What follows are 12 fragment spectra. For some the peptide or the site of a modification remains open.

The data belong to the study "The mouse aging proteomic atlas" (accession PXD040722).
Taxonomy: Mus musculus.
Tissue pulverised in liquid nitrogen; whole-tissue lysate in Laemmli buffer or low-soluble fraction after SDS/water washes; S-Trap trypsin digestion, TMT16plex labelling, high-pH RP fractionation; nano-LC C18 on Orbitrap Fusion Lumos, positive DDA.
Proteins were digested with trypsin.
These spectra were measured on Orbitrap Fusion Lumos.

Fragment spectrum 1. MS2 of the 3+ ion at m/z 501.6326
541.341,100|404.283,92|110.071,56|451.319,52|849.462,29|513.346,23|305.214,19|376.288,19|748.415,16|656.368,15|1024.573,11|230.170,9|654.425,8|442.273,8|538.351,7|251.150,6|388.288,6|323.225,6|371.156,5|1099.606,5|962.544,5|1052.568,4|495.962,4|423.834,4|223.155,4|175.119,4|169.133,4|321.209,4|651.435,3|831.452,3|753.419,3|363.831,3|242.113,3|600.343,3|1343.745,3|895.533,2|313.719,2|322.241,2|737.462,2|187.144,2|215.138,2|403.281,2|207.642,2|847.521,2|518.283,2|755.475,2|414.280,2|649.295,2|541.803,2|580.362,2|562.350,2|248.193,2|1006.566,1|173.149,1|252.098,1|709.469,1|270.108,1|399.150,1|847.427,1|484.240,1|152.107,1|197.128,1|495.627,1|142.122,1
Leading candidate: [+304.2071]-VHLTD[-18.0106]AEK[+304.2071] [85%]
PTMs: a TMTpro tag on the N-terminus, dehydration on D5 and a TMTpro tag on K8
Mass error: +0.7 ppm
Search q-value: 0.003
Measured neutral mass: 1501.876 Da
Matched peaks:
immonium H 110.071
int. LT-CO 187.144
int. LT-H2O 197.128
int. LT 215.138
int. HL-CO 223.155
int. HL 251.150
int. TD[-18.0106]A-H2O 252.098
int. TD[-18.0106]A 270.108
cleaved tag 305.214
a1 376.288
int. TD[-18.0106]AE 399.150
b1 404.283
y1 451.319
precursor-H2O+++ 495.627
a2 513.346
b2 541.341
y2-H2O 562.350
y2 580.362
b3 654.425
b4-H2O 737.462
y4 748.415
b4 755.475
y5-H2O 831.452
y5 849.462
y6 962.544
a7 1024.573
b7 1052.568
y7 1099.606

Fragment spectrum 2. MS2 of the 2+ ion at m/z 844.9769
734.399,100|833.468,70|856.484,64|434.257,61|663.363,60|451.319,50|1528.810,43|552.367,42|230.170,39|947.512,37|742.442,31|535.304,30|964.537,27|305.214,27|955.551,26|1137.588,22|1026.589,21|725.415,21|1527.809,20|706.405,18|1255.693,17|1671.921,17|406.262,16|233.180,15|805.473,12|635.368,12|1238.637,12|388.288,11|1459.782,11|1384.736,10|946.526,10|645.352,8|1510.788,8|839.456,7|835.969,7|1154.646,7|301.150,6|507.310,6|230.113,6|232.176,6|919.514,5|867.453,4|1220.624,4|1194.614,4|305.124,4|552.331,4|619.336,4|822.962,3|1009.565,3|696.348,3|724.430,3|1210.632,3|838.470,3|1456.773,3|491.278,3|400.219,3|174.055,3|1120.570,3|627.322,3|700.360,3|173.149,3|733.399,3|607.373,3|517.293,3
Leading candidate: [+304.2071]-ETQAVNW[+3.9949]TK[+304.2071] [90%]
PTMs: a TMTpro tag on the N-terminus, oxidation to kynurenine on W7 and a TMTpro tag on K9
Mass error: +0.1 ppm
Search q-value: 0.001
Measured neutral mass: 1687.939 Da
Matched peaks:
int. TQ 230.113
int. TQA 301.150
int. NW[+3.9949] 305.124
cleaved tag 305.214
int. TQAV 400.219
a1 406.262
b1 434.257
y1 451.319
a2 507.310
b2-H2O 517.293
b2 535.304
y2 552.367
a3 635.368
b3-H2O 645.352
b3 663.363
a4 706.405
y3-H2O 724.430
y3-NH3 725.415
b4 734.399
y3 742.442
a5 805.473
b5 833.468
precursor-H2O++ 835.969
y4-H2O 838.470
y4-NH3 839.456
y4 856.484
a6 919.514
b6 947.512
y5 955.551
y6-NH3 1009.565
y6 1026.589
b7 1137.588
y7 1154.646
a8 1210.632
b8-H2O 1220.624
b8 1238.637
y8 1255.693

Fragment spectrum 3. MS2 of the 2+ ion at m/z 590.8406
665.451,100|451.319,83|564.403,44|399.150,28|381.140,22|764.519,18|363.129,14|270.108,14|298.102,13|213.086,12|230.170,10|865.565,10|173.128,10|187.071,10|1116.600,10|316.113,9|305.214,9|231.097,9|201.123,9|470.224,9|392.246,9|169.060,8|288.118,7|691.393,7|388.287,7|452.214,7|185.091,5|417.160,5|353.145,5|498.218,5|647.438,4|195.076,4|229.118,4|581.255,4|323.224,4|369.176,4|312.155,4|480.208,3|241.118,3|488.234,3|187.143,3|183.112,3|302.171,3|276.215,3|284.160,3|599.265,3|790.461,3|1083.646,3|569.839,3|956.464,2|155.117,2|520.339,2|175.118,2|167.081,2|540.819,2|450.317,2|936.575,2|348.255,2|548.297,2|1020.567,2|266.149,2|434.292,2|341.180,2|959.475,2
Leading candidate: EGETVTLK[+304.2071] [99%]
PTMs: a TMTpro tag on K8
Mass error: -0.4 ppm
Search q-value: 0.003
Measured neutral mass: 1179.667 Da
Matched peaks:
b2-H2O 169.060
int. TV-CO 173.128
int. TV-H2O 183.112
b2 187.071
int. TV 201.123
int. ET-H2O 213.086
int. ET 231.097
int. TVT-H2O 284.160
a3 288.118
b3-H2O 298.102
int. TVT 302.171
cleaved tag 305.214
b3 316.113
b4-H2O 399.150
b4 417.160
y1-NH3 434.292
y1 451.319
b5-H2O 498.218
y2 564.403
b6-H2O 599.265
y3-H2O 647.438
y3 665.451
y4 764.519
y5 865.565

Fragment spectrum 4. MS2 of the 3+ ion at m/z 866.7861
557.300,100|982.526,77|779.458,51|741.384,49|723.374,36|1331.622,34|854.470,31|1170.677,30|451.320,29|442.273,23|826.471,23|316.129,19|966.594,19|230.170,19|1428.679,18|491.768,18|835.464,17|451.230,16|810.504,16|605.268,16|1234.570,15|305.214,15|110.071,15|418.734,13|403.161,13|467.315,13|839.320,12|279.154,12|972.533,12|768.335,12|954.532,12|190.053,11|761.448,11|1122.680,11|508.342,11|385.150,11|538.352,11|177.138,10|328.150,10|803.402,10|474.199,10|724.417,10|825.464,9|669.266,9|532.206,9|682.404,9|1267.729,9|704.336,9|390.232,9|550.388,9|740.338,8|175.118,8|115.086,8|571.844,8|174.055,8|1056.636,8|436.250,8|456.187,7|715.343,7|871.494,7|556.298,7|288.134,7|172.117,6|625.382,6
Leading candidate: [+304.2071]-K[+304.2071]W[+3.9949]ENPPPSNAGLEDFER [40%]
Measured neutral mass: 2597.336 Da
Matched peaks:
y1 175.118
cleaved tag 305.214
y3 451.230
b3 1056.636
b4 1170.677
y11 1234.570
b5 1267.729
y12 1331.622
y13 1428.679

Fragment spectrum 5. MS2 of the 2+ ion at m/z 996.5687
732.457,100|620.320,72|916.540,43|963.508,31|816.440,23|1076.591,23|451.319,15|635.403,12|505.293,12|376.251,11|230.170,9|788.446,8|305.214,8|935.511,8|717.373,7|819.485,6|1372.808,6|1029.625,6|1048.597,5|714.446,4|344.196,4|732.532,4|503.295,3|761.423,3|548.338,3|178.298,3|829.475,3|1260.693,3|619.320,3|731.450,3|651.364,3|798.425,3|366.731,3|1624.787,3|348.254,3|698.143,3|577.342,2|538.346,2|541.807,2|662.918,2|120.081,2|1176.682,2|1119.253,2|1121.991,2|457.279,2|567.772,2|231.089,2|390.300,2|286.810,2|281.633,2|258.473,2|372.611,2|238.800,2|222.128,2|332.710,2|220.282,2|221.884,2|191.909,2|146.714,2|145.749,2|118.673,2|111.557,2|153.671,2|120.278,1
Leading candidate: [+304.2071]-AEDPVFLPSPPSK[+304.2071] [99%]
PTMs: a TMTpro tag on the N-terminus and a TMTpro tag on K13
Mass error: +0.2 ppm
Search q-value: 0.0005
Measured neutral mass: 1991.123 Da
Matched peaks:
immonium F 120.081
cleaved tag 305.214
int. PVF 344.196
a1 348.254
b1 376.251
y1 451.319
int. PVFL 457.279
b2 505.293
y2 538.346
b3 620.320
y3 635.403
y4-H2O 714.446
b4 717.373
y4 732.457
a5 788.446
b5-H2O 798.425
b5 816.440
y5 819.485
y6 916.540
a6 935.511
b6 963.508
y7 1029.625
a7 1048.597
b7 1076.591
y8 1176.682
y10 1372.808

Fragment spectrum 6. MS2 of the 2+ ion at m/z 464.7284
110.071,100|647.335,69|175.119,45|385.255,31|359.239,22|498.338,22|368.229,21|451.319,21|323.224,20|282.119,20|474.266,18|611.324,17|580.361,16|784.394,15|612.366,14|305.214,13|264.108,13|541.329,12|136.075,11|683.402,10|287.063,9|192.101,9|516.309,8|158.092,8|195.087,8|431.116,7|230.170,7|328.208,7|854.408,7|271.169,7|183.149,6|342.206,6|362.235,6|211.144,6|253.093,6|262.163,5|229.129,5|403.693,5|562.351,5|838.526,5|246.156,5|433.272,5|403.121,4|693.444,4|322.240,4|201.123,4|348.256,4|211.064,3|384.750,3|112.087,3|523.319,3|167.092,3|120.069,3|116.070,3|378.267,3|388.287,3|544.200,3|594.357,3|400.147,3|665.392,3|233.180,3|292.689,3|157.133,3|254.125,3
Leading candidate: SGHC[+45.9877]IPLR [75%]
Measured neutral mass: 927.442 Da
Matched peaks:
immonium H 110.071
immonium R-NH3 112.087
y1-NH3 158.092
int. GH-CO 167.092
y1 175.119
int. IP-CO 183.149
int. GH 195.087
int. IP 211.144
a3 254.125
b3-H2O 264.108
b3 282.119
int. HC[+45.9877] 287.063
y3-NH3 368.229
y3 385.255
int. HC[+45.9877]I 400.147
a4 403.121
b4 431.116
y4 498.338
b5 544.200
y5 647.335
y6 784.394

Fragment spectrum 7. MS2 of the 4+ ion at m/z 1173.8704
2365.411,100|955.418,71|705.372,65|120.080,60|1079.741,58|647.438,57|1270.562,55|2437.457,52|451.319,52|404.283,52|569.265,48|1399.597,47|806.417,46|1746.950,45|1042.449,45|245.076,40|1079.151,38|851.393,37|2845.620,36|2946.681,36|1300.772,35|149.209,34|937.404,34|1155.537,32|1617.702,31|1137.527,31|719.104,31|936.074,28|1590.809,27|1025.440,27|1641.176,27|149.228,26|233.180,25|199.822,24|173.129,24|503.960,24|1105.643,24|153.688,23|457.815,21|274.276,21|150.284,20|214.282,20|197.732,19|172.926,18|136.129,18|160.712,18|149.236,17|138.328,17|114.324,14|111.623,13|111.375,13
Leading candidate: [+304.2071]-VEGDTC[+45.9877]SLN[+0.9840]EFSITGSTYAPIGEVQK[+304.2071]DDK[+304.2071]PVK[+304.2071] at M+1 [90%]
Measured neutral mass: 4691.452 Da (M+1 peak)
Matched peaks:
immonium F 120.080
int. N[+0.9840]E 245.076
b1 404.283
y1 451.319
y3 647.438
b4 705.372
y11+++ 719.104
b5 806.417
b6-H2O 937.404
b6 955.418
b7 1042.449
y4 1079.741
b8-H2O 1137.527
b8 1155.537
b9 1270.562
b10 1399.597
y13 2365.411

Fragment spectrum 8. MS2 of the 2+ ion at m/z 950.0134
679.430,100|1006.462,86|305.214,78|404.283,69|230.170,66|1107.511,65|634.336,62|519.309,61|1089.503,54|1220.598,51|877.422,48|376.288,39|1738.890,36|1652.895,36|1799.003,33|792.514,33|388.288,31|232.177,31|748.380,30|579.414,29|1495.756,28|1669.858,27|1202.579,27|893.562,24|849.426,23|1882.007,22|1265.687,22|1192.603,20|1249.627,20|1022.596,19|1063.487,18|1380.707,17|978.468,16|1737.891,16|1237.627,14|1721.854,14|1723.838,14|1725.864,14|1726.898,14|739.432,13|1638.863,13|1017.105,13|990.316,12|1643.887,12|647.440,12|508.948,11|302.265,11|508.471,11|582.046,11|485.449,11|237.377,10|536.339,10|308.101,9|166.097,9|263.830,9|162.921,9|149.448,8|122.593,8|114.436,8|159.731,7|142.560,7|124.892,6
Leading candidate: [+304.2071]-VDDNEETIK[+100.0160]K[+304.2071] [90%]
PTMs: a TMTpro tag on the N-terminus, succinylation on K9 and a TMTpro tag on K10
Mass error: -0.4 ppm
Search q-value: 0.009
Measured neutral mass: 1898.012 Da
Matched peaks:
cleaved tag 305.214
a1 376.288
b1 404.283
b2 519.309
b3 634.336
y2 679.430
b4 748.380
y3 792.514
a5 849.426
b5 877.422
y4 893.562
a6 978.468
b6 1006.462
y5 1022.596
b7-H2O 1089.503
b7 1107.511
a8 1192.603
b8-H2O 1202.579
b8 1220.598
y7 1265.687
y8 1380.707
y9 1495.756

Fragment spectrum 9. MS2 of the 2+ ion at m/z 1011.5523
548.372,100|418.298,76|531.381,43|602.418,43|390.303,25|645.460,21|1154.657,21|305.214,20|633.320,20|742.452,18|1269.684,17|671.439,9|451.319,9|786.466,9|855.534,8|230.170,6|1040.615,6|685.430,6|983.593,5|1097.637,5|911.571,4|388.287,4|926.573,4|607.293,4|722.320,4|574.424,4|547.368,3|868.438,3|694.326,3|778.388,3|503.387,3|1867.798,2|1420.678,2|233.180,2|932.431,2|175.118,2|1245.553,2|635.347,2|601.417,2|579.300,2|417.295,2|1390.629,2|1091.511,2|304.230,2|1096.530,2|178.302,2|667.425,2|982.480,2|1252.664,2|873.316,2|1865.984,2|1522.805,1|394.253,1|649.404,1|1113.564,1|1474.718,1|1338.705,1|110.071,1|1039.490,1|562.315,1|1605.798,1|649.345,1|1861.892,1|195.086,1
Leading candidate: [+304.2071]-IIAC[+47.9847]DGGGGALGHPK[+304.2071] [40%]
Measured neutral mass: 2021.090 Da
Matched peaks:
immonium H 110.071
int. GH 195.086
cleaved tag 305.214
a1 390.303
b1 418.298
y1 451.319
a2 503.387
b2 531.381
y2 548.372
a3 574.424
b3 602.418
y11++ 635.347
y3 685.430
y4 742.452
y5 855.534
b5 868.438
y6 926.573
b7 982.480
y7 983.593
y8 1040.615
b9 1096.530
y9 1097.637
y10 1154.657
y11-NH3 1252.664
y11 1269.684
y12 1420.678
b13 1474.718

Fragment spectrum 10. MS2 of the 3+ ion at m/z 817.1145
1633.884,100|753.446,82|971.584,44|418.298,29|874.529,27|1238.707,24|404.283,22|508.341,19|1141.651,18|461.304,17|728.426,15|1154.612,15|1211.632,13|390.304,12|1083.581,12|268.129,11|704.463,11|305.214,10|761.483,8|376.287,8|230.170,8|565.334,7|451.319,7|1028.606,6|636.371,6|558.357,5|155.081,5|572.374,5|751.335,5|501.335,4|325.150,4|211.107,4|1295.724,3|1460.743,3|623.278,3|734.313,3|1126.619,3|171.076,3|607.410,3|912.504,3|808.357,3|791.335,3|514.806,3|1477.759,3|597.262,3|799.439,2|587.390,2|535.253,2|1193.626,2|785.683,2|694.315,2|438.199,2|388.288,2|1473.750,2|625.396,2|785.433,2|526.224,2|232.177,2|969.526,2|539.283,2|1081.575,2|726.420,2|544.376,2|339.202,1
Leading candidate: [+304.2071]-VGPP[+15.9949]GPSGNAGPP[+15.9949]GPP[+15.9949]GPVGK[+304.2071] [75%]
Measured neutral mass: 2448.322 Da
Matched peaks:
int. GP 155.081
int. P[+15.9949]G 171.076
int. PP[+15.9949] 211.107
int. GPP[+15.9949] 268.129
cleaved tag 305.214
int. GPP[+15.9949]G 325.150
a1 376.287
b1 404.283
int. P[+15.9949]GPP[+15.9949]G 438.199
y1 451.319
b2 461.304
y2 508.341
y8++ 514.806
int. P[+15.9949]GPSGN 526.224
int. PP[+15.9949]GPP[+15.9949]G 535.253
b3 558.357
y3 607.410
y4 704.463
b5 728.426
y5 761.483
y6 874.529
b7 912.504
b8 969.526
y7 971.584
y8 1028.606
b9 1083.581
a10 1126.619
y9 1141.651
b10 1154.612
b11-H2O 1193.626
b11 1211.632
y10 1238.707
y11 1295.724
b14-H2O 1460.743

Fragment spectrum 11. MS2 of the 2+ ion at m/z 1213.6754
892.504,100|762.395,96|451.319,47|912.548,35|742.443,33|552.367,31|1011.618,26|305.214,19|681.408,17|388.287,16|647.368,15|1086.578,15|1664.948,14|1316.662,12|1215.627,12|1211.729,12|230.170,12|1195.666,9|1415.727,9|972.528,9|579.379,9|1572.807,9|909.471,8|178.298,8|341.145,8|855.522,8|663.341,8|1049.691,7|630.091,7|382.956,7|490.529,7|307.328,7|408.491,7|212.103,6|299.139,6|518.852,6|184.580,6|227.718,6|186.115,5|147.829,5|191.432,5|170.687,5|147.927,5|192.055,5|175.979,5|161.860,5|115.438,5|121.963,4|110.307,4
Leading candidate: [+304.2071]-NK[+100.0160]DPLNETVVGLYQK[+304.2071] [90%]
PTMs: a TMTpro tag on the N-terminus, succinylation on K2 and a TMTpro tag on K15
Mass error: +0.5 ppm
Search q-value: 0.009
Measured neutral mass: 2425.336 Da
Matched peaks:
cleaved tag 305.214
y1 451.319
y2 579.379
b2 647.368
y3 742.443
b3 762.395
y4 855.522
y5 912.548
b5 972.528
y6 1011.618
b6 1086.578
y8 1211.729
b7 1215.627
b8 1316.662
b9 1415.727
y12 1664.948

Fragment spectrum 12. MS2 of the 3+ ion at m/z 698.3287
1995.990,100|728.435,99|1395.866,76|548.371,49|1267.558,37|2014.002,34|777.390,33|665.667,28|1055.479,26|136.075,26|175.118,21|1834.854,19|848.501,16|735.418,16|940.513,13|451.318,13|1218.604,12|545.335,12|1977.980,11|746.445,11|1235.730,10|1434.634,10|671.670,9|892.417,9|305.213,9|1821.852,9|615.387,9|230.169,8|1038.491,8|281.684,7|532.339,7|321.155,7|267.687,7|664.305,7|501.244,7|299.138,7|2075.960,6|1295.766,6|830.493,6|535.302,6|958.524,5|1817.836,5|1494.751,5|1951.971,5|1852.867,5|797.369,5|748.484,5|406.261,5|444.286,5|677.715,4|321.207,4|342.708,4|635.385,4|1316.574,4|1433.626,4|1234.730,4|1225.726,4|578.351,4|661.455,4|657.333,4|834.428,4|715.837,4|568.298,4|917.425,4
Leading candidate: [+304.2071]-RTPS[+79.9663]PDYDLYYYR [98%]
PTMs: a TMTpro tag on the N-terminus and phosphorylation on S4
Mass error: +0.7 ppm
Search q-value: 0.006
Measured neutral mass: 2091.964 Da
Matched peaks:
immonium Y 136.075
y1 175.118
b2++ 281.684
cleaved tag 305.213
y2-NH3 321.155
b3-H2O++ 321.207
y3 501.244
b2-NH3 545.335
y4 664.305
precursor-H3PO4+++ 665.667
b4-H3PO4 728.435
y5 777.390
y6 892.417
b6-H3PO4 940.513
b6 1038.491
y7 1055.479
b8-H3PO4 1218.604
y9 1267.558
b8 1316.574
y11-H3PO4 1433.626
b10-H3PO4 1494.751